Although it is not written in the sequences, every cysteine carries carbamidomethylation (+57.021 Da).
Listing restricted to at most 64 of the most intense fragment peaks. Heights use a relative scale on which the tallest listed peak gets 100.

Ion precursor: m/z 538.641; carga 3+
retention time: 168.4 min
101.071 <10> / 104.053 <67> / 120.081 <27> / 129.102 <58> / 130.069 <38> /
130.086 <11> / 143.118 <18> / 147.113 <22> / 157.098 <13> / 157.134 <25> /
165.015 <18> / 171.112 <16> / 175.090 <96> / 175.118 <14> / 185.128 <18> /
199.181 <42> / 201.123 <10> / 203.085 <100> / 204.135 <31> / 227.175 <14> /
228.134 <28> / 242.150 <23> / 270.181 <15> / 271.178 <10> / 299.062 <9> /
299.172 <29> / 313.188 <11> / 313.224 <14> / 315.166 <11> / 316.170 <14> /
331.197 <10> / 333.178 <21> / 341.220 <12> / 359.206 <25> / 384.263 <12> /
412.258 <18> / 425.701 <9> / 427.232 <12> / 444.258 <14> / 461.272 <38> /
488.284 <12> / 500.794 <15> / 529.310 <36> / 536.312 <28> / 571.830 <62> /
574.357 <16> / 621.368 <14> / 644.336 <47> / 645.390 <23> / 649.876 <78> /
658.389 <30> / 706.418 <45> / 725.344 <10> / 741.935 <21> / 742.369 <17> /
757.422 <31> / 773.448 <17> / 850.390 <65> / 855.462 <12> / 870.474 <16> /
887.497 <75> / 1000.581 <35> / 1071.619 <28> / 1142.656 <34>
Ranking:
- MALGVAAINQAIKEGK 0.99
Mods: none
Molecular formula: C70H124N20O21S
Theoretical neutral mass: 1612.8971 Da
Matched intensity: 70%
Backbone bonds with an ion: 15 of 15
Source protein: Ras GTPase-activating-like protein IQGAP3 (IQGAP3, Q86VI3)
Position in protein: 609-624
Annotation: 147.11 (y1), 204.14 (y2), 333.18 (y3), 461.27 (y4), 574.36 (y5), 645.39 (y6), 773.45 (y7), 887.50 (y8), 1000.58 (y9), 500.79 (y9²⁺), 1071.62 (y10), 536.31 (y10²⁺), 1142.66 (y11), 571.83 (y11²⁺), 621.37 (y12²⁺), 649.88 (y13²⁺), 706.42 (y14²⁺), 741.94 (y15²⁺), 203.09 (b2), 316.17 (b3), 129.10 (y1-H2O), 130.09 (y1-NH3), 315.17 (y3-H2O), 870.47 (y8-NH3), 175.09 (a2), 143.12 (int(LG-CO)), 157.10 (int(GV)), 157.13 (int(AL-CO)), 171.11 (int(LG)), 185.13 (int(AL)), 228.13 (int(IN)), 242.15 (int(ALG)), 270.18 (int(LGV)), 299.17 (int(AIN)), 313.19 (int(QAI)), 313.22 (int(AIK)), 341.22 (int(ALGV)), 427.23 (int(AINQ)), 101.07 (imm Q), 104.05 (imm M)

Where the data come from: The sample analysed here came from Homo sapiens. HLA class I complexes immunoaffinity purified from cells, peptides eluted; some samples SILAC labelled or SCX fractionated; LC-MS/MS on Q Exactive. Sample details: strain: HCC1143; material: cells; extract: HLA class I bound peptides (immunoprecipitation); method: Q Exactive. Which fragmentation method? HCD.